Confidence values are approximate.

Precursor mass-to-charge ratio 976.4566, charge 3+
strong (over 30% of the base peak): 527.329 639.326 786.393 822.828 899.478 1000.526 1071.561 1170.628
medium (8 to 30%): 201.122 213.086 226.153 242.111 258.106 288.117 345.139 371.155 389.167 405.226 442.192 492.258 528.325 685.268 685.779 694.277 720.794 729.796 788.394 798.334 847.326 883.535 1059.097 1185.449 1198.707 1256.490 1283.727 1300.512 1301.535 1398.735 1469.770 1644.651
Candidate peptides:
#1 ATSEAGSGHPSSC[Carbamidomethyl]ASAADIVATLFFSVMR - high
PTMs: carbamidomethylation on C13; Formula: C124H195N35O43S2; Mass error: -3.7 ppm; Intensity explained: 75%; Cleavages seen: 15 of 28; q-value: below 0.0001; Neutral mass: 2926.348 Da; Residues whose order the peaks leave open: A1-E4, A5-H9, P10-A14, V27-R29
Fragment annotation: 242.111 b3-H2O, 258.106 internal EAG, 288.117 internal SEA, 345.139 internal SEAG, 371.155 b4-H2O, 389.167 b4, 405.226 y3, 442.192 b5-H2O, 492.258 y4, 639.326 y5, 685.268 b15-H2O^2, 694.277 b15^2, 720.794 b16-H2O^2, 729.796 b16^2, 786.393 y6, 798.334 b9, 822.828 b18^2, 899.478 y7, 1000.526 y8, 1071.561 y9, 1170.628 y10, 1300.512 b14, 1398.735 y12, 1469.770 y13, 1644.651 b18

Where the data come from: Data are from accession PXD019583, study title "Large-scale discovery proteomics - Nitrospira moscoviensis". The sample derives from Nitrospira moscoviensis. Conditions of this sample: run type: fraction series; strain: M-1; genome: NZ_CP011801.1; material: cells; medium: NOB mineral salts medium with nitrite; setting: membrane bioreactor, steady state; extract: soluble protein fraction, high pH reversed-phase fractionated; fraction: high pH fraction 8. Digestion of the proteins employed trypsin. The spectra were recorded on Q Exactive.